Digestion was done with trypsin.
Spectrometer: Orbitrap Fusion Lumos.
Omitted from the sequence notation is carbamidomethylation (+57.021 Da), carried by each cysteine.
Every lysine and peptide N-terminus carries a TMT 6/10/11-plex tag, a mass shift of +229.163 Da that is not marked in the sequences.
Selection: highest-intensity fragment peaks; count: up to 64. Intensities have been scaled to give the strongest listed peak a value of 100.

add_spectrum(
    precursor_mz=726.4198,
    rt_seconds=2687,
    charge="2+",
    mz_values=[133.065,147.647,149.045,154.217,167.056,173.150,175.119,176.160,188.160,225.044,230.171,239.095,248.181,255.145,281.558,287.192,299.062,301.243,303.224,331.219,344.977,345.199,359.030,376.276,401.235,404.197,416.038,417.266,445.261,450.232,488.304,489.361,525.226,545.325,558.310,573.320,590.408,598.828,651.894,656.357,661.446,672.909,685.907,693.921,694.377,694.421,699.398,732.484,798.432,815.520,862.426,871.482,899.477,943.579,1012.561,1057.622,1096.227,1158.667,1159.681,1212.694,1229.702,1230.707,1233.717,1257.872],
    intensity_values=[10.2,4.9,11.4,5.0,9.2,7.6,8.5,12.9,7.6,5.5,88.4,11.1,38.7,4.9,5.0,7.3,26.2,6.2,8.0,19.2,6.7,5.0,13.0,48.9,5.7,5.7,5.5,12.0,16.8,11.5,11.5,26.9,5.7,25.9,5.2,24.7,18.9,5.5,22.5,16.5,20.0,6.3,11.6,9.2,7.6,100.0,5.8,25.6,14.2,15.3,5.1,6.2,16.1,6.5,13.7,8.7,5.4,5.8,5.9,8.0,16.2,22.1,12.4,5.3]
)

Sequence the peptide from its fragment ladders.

The 2+ precursor ion, m/z 726.4198, has neutral mass 1450.825 Da.

Take water plus a proton (19.018) as the start and read the y series from the C-terminus:
y1 376.276: +357.258 = K(+229.16)
y2 489.361: +113.085 = L/I
y3 590.408: +101.047 = T
y4 661.446: +71.038 = A
y5 732.484: +71.038 = A
What remains between the final y ion and the whole peptide (MH+)? 719.35 = an unassigned stretch

b ions read from the N-terminal end; the starting point is a proton (1.007):
b1 331.219: +330.212 = T with the terminal +229.16
b2 445.261: +114.042 = N
b3 573.320: +128.059 = Q
b ion 862.426: +289.106 = an unassigned stretch
From the final b ion to the full peptide (MH+, water subtracted): 571.40 = an unassigned stretch

Between the cleavages of b 573.320 and y 732.484, by the precursor mass: 147.04 = M(+15.99)

Spectrum assigned to TNQM[+15.9949]AATIK (calc. 1450.822 Da). These steps cannot tell L from I.

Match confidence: 99%
Ion assignments:
tag ion: 230.17
a1: 303.22
b1: 331.22
y1: 376.28
a2: 417.27
b2: 445.26
y2: 489.36
a3: 545.33
b3: 573.32
y3: 590.41
b4-CH4SO: 656.36
y4: 661.45
prec-CH4SO++: 694.42
y5: 732.48
b6-CH4SO: 798.43
y6-CH4SO: 815.52
b6: 862.43
b7-CH4SO: 899.48
y7-CH4SO: 943.58
b8-CH4SO: 1012.56
y8-CH4SO: 1057.62